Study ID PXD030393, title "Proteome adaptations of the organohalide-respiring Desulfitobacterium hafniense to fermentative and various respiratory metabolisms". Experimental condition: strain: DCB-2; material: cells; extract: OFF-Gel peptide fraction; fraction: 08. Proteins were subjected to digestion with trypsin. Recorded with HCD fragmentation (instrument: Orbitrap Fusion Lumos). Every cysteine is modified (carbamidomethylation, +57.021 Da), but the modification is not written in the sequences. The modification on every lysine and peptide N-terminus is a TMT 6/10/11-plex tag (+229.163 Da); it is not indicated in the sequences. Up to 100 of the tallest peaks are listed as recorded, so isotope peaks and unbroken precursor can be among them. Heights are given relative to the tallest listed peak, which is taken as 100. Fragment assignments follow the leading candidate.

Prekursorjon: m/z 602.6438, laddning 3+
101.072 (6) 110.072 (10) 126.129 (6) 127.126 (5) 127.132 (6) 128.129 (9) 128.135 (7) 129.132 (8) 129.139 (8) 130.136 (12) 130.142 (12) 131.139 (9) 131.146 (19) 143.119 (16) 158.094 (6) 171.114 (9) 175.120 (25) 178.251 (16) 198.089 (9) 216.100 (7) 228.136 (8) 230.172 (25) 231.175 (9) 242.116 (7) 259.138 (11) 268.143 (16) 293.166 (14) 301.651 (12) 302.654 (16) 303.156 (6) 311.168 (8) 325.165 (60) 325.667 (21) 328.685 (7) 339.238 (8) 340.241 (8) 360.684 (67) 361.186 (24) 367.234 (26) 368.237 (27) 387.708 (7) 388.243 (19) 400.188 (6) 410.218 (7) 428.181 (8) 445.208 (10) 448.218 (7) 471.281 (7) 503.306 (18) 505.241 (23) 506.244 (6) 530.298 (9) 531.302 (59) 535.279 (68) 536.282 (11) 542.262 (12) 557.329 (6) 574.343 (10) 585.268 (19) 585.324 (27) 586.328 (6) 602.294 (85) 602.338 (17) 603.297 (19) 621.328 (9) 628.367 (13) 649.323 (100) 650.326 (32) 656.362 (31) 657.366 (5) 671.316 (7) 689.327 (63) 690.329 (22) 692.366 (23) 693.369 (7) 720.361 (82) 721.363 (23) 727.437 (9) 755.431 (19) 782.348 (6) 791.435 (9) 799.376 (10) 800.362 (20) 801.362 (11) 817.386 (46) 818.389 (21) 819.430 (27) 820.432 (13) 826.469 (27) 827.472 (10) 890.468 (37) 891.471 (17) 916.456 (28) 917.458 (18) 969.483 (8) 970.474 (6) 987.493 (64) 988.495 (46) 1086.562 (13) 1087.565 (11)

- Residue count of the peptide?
  Its length is 16 residues.

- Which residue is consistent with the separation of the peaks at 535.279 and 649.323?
  The step is 114.044; asparagine (N) has residue mass 114.043 and matches it.

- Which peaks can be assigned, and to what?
  101.072 -> imm(Q) | 126.129 -> tag reporter | 127.126 -> tag reporter | 127.132 -> tag reporter | 128.129 -> tag reporter | 128.135 -> tag reporter | 129.132 -> tag reporter | 129.139 -> tag reporter | 130.136 -> tag reporter | 130.142 -> tag reporter | 131.139 -> tag reporter | 131.146 -> tag reporter | 143.119 -> internal-AV-CO | 158.094 -> y1-NH3 | 171.114 -> internal-AV | 175.120 -> y1 | 216.100 -> y4-NH3(2+) | 228.136 -> internal-VQ | 230.172 -> tag ion | 231.175 -> tag ion M+1 | 242.116 -> internal-SPG | 301.651 -> y6(2+) | 388.243 -> b2 | 400.188 -> y8-H2O(2+) | 428.181 -> internal-PGSGE | 448.218 -> y4 | 471.281 -> b3-CH4SO | 505.241 -> y5 | 506.244 -> y5 M+1 | 535.279 -> b3 | 536.282 -> b3 M+1 | 585.268 -> y6-NH3 | 585.324 -> b4-CH4SO | 586.328 -> b4-CH4SO M+1 | 621.328 -> a4 | 649.323 -> b4 | 650.326 -> b4 M+1 | 656.362 -> b5-CH4SO | 657.366 -> b5-CH4SO M+1 | 671.316 -> y7-H2O | 689.327 -> y7 | 690.329 -> y7 M+1 | 692.366 -> a5 | 693.369 -> a5 M+1 | 720.361 -> b5 | 721.363 -> b5 M+1 | 755.431 -> b6-CH4SO | 791.435 -> a6 | 799.376 -> y8-H2O | 800.362 -> y8-NH3 | 801.362 -> y8-NH3 M+1 | 817.386 -> y8 | 818.389 -> y8 M+1 | 819.430 -> b6 | 820.432 -> b6 M+1 | 826.469 -> b7-CH4SO | 827.472 -> b7-CH4SO M+1 | 890.468 -> b7 | 891.471 -> b7 M+1 | 916.456 -> y9 | 917.458 -> y9 M+1 | 969.483 -> y10-H2O | 970.474 -> y10-NH3 | 987.493 -> y10 | 988.495 -> y10 M+1 | 1086.562 -> y11 | 1087.565 -> y11 M+1

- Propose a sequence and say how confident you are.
  GTM[Oxidation]NAVAVQSPGSGER
Conf.: near certain, 99%

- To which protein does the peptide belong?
  60 kDa chaperonin (Dhaf_0719, B8FVZ7), residues 267 to 282.

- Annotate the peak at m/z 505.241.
  For m/z 505.241, the assignment is y5: the last 5 residues (GSGER), charge 1+.

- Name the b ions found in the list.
  b2, b3, b4, b5, b6 and b7.